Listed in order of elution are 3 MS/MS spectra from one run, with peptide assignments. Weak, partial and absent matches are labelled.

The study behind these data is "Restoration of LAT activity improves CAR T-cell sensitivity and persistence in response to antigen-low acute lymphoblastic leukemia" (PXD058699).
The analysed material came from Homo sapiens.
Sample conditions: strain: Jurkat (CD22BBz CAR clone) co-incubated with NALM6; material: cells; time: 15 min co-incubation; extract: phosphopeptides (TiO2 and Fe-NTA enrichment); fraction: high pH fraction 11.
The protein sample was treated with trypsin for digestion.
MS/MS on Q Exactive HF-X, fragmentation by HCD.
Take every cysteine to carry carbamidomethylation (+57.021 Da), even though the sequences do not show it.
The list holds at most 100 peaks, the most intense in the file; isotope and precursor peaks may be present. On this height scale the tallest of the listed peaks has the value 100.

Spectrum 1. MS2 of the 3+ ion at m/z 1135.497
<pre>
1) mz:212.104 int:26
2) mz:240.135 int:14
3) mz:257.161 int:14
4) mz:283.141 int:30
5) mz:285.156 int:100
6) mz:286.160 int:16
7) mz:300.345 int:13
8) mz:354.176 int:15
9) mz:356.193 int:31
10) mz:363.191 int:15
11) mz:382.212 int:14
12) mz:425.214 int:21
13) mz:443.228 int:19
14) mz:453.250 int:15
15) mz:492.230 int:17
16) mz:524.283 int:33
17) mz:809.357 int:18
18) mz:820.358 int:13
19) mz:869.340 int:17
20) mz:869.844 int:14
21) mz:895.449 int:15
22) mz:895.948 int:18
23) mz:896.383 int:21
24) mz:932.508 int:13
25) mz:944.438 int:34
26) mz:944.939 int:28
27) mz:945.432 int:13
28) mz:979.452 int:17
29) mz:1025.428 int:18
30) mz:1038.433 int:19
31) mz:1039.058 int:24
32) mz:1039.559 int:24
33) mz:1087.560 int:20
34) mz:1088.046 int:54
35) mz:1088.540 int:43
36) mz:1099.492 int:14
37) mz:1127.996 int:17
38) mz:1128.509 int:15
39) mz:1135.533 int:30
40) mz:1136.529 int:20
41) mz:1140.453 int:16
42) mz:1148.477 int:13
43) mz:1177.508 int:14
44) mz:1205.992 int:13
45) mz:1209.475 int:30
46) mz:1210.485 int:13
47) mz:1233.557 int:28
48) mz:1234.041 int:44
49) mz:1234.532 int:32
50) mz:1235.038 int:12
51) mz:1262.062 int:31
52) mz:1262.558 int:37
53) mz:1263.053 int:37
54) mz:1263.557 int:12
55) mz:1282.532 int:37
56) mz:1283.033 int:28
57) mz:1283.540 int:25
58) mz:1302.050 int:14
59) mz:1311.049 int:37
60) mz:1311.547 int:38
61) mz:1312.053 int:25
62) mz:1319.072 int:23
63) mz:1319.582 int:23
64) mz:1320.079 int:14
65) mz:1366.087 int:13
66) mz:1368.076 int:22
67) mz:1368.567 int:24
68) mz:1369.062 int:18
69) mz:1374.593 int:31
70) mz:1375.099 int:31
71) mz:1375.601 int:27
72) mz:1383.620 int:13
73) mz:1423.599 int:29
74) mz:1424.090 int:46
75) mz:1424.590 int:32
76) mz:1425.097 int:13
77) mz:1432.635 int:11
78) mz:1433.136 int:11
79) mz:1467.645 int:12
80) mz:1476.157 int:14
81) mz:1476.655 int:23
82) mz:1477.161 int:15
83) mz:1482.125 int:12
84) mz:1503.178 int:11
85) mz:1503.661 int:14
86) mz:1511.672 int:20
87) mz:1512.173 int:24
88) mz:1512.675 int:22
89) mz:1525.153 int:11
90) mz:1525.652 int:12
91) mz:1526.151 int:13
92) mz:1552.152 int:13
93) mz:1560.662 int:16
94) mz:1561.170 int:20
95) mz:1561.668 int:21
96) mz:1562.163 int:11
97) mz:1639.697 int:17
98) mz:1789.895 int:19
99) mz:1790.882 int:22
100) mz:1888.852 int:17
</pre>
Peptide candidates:
1. NAVASVQNGPGGGPSSSSIGSASKS[Phospho]DESSTEETDK - 95%
Matched peaks:
| m/z | ion |
|---|---|
| 212.104 | internal GPG |
| 257.161 | a3 |
| 285.156 | b3 |
| 286.160 | b3 13C |
| 356.193 | b4 |
| 363.191 | y3 |
| 425.214 | b5-H2O |
| 443.228 | b5 |
| 492.230 | y4 |
| 524.283 | b6-H2O |
| 809.357 | y7 |
| 820.358 | y16-H3PO4^2 |
| 869.340 | y16^2 |
| 869.844 | y16^2 13C |
| 896.383 | y8 |
| 1025.428 | y9 |
| 1099.492 | y22-H3PO4^2 |
| 1127.996 | y23-H3PO4^2 |
| 1140.453 | y10 |
| 1148.477 | y22^2 |
| 1209.475 | y11-H3PO4 |
| 1210.485 | y11-H3PO4 13C |
| 1233.557 | y26-H3PO4^2 |
| 1262.062 | y27-H3PO4^2 |
| 1262.558 | y27-H3PO4^2 13C |
| 1263.053 | y27-H3PO4^2 13C2 |
| 1263.557 | y27-H3PO4^2 13C3 |
| 1282.532 | y26^2 |
| 1283.033 | y26^2 13C |
| 1283.540 | y26^2 13C2 |
| 1302.050 | y27-H2O^2 |
| 1311.049 | y27^2 |
| 1311.547 | y27^2 13C |
| 1312.053 | y27^2 13C2 |
| 1319.072 | y28-H3PO4^2 |
| 1319.582 | y28-H3PO4^2 13C |
| 1320.079 | y28-H3PO4^2 13C2 |
| 1368.076 | y28^2 |
| 1368.567 | y28^2 13C |
| 1369.062 | y28^2 13C2 |
| 1383.620 | b30-H2O^2 |
| 1423.599 | y29-NH3^2 |
| 1424.090 | y29-NH3^2 13C |
| 1424.590 | y29-NH3^2 13C2 |
| 1425.097 | y29-NH3^2 13C3 |
| 1432.635 | y30-H3PO4^2 |
| 1433.136 | y30-H3PO4^2 13C |
| 1476.157 | y31-H3PO4^2 |
| 1476.655 | y31-H3PO4^2 13C |
| 1477.161 | y31-H3PO4^2 13C2 |
| 1511.672 | y32-H3PO4^2 |
| 1512.173 | y32-H3PO4^2 13C |
| 1512.675 | y32-H3PO4^2 13C2 |
| 1525.153 | y31^2 |
| 1525.652 | y31^2 13C |
| 1526.151 | y31^2 13C2 |
| 1560.662 | y32^2 |
| 1561.170 | y32^2 13C |
| 1561.668 | y32^2 13C2 |
| 1562.163 | y32^2 13C3 |
| 1639.697 | y16-H3PO4 |

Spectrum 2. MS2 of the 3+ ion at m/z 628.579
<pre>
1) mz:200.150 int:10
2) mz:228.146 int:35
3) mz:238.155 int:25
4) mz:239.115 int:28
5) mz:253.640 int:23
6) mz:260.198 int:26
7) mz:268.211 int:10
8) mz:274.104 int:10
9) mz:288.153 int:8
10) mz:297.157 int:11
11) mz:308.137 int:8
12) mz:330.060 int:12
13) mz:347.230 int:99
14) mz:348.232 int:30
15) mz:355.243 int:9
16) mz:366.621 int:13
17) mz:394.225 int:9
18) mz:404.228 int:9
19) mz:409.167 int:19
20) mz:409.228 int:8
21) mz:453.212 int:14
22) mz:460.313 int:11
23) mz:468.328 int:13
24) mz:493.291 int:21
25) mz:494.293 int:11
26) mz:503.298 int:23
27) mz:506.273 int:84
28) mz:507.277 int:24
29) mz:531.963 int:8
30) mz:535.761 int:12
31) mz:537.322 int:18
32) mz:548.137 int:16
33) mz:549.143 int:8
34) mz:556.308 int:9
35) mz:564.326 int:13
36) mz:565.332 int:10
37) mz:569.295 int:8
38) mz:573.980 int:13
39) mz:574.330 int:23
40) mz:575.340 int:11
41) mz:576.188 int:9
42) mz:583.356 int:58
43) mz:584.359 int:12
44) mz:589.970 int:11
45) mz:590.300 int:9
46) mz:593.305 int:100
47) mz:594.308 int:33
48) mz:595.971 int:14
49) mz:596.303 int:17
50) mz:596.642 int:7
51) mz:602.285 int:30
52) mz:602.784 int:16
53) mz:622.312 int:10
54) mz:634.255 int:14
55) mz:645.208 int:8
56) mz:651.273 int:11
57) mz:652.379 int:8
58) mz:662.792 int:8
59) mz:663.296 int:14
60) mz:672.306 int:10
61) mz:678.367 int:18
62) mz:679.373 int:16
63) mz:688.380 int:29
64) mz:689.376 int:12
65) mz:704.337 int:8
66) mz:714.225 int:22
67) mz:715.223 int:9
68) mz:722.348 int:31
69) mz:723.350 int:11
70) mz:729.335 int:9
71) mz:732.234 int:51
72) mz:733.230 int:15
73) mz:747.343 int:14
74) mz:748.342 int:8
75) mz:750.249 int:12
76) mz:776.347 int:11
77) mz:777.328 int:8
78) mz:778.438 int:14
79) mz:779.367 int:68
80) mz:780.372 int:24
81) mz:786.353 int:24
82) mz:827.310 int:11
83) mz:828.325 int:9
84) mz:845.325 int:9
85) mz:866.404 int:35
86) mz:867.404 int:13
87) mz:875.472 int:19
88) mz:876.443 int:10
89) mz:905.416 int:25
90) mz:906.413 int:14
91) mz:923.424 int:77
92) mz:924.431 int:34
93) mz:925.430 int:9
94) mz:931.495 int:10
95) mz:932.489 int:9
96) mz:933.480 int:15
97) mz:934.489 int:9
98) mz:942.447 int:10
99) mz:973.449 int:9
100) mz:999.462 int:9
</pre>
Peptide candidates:
1. THS[Phospho]TS[Phospho]SSLGSGESPFSR - 30%
2. THS[Phospho]TSS[Phospho]SLGSGESPFSR - 15%
3. THS[Phospho]T[Phospho]SSSLGSGESPFSR - 15%
4. THS[Phospho]TSSS[Phospho]LGSGESPFSR - 10%
Localization is not certain.
Matched peaks (first sequence):
| m/z | ion |
|---|---|
| 239.115 | b2 |
| 253.640 | y4^2 |
| 274.104 | internal SGE |
| 288.153 | y5-H2O^2 |
| 297.157 | y5^2 |
| 308.137 | b3-H3PO4 |
| 453.212 | y9-H2O^2 |
| 506.273 | y4 |
| 507.277 | y4 13C |
| 576.188 | b5-H3PO4 |
| 593.305 | y5 |
| 594.308 | y5 13C |
| 704.337 | y6-H2O |
| 722.348 | y6 |
| 723.350 | y6 13C |
| 750.249 | b7-H3PO4 |
| 779.367 | y7 |
| 780.372 | y7 13C |
| 866.404 | y8 |
| 867.404 | y8 13C |
| 905.416 | y9-H2O |
| 906.413 | y9-H2O 13C |
| 923.424 | y9 |
| 924.431 | y9 13C |
| 925.430 | y9 13C2 |

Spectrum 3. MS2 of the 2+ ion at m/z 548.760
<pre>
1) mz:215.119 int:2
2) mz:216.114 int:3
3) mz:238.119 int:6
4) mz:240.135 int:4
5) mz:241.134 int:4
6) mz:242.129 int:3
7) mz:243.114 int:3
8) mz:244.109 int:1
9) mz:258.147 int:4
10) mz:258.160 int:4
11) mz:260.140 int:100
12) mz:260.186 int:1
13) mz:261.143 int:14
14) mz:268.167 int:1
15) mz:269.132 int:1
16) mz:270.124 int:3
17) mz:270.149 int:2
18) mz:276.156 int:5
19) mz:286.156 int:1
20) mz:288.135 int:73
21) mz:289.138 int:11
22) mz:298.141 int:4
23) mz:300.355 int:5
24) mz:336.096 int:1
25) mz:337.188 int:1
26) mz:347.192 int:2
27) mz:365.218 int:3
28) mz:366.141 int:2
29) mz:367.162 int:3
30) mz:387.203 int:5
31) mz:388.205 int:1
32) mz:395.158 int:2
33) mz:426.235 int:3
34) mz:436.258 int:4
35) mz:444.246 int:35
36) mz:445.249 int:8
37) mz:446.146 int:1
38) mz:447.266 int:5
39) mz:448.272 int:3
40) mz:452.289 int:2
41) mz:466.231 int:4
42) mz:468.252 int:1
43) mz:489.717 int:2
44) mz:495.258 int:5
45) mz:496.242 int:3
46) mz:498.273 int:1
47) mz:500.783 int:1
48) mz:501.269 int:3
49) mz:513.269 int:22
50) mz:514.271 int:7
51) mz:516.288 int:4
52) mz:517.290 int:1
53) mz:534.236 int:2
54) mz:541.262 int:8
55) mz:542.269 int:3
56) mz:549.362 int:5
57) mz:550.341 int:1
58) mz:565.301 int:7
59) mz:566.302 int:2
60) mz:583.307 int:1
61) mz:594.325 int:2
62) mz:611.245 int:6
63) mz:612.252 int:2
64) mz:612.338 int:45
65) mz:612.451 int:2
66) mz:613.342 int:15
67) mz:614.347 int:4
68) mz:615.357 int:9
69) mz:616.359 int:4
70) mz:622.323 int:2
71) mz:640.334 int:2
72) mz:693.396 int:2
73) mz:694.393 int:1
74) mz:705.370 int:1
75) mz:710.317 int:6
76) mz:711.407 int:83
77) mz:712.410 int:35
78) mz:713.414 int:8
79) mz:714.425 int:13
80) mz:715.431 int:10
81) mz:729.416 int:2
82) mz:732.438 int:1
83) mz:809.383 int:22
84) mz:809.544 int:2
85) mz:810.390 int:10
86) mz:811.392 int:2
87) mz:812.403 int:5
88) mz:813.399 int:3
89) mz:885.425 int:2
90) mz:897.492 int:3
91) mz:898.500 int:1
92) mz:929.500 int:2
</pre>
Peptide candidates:
1. TWVVS[Phospho]PAEK - 99%
Matched peaks:
| m/z | ion |
|---|---|
| 258.147 | y2-H2O |
| 258.160 | internal WV-CO |
| 260.140 | a2 |
| 261.143 | a2 13C |
| 270.124 | b2-H2O |
| 276.156 | y2 |
| 286.156 | internal WV |
| 288.135 | b2 |
| 289.138 | b2 13C |
| 298.141 | internal PAE |
| 336.096 | internal S[Phospho]PA |
| 347.192 | y3 |
| 366.141 | internal VVS[Phospho] |
| 387.203 | b3 |
| 388.205 | b3 13C |
| 426.235 | y4-H2O |
| 444.246 | y4 |
| 445.249 | y4 13C |
| 489.717 | y8-NH3^2 |
| 513.269 | y5-H3PO4 |
| 514.271 | y5-H3PO4 13C |
| 611.245 | y5 |
| 612.252 | y5 13C |
| 612.338 | y6-H3PO4 |
| 613.342 | y6-H3PO4 13C |
| 614.347 | y6-H3PO4 13C2 |
| 710.317 | y6 |
| 711.407 | y7-H3PO4 |
| 712.410 | y7-H3PO4 13C |
| 713.414 | y7-H3PO4 13C2 |
| 809.383 | y7 |
| 810.390 | y7 13C |
| 811.392 | y7 13C2 |
| 897.492 | y8-H3PO4 |
| 898.500 | y8-H3PO4 13C |